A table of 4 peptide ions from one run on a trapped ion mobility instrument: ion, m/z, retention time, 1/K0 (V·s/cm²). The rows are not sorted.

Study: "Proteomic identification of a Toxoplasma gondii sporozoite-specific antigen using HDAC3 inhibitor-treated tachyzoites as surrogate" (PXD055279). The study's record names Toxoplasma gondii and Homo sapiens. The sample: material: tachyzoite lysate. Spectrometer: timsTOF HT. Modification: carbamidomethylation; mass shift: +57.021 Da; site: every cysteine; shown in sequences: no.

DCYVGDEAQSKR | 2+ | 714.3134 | 2.8 min | 1.029
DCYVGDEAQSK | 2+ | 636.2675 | 3.3 min | 0.928
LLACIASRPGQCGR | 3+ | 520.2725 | 5.6 min | 0.822
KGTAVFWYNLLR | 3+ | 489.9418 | 14.9 min | 0.812